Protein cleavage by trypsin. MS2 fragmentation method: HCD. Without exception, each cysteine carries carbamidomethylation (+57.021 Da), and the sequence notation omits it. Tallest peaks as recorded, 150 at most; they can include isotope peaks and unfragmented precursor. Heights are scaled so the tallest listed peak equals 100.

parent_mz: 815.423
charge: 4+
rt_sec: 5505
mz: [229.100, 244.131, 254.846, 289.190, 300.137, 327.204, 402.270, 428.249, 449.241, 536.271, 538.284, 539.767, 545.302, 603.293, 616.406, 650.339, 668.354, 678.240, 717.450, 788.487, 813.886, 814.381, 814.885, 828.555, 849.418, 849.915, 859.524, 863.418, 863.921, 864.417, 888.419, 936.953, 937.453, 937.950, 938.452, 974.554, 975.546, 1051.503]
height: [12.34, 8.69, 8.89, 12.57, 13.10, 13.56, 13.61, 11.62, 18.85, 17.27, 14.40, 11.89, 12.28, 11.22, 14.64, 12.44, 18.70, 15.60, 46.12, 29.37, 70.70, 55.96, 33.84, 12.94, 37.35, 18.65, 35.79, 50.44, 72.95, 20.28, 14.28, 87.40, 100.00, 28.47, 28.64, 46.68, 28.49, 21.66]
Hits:
  VNLIGEHIDYHDYGVFPMAIDAATTILAAK: 90%
Molecular formula: C149H228N36O44S | Backbone bonds with an ion: 10 of 29 | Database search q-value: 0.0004 | Order not fixed by the main ion series: V1-L3, I4-V15, P17-I20, T25-I26, A28-K30
Peak assignments: y3 +AAK = 289.19; y4 +L = 402.27; y6 +TI = 616.41; y7 +T = 717.45; y8 +A = 788.49; y9 +A = 859.52; y10 +D = 974.55; b3 +VNL = 327.20; b15^2 = 863.42; b16^2 +F = 936.95; PM internal = 229.10; AAT internal = 244.13; PMA internal = 300.14; b15^2 iso1 = 863.92; b15^2 iso2 = 864.42; b16^2 iso1 = 937.45; b16^2 iso2 = 937.95; b16^2 iso3 = 938.45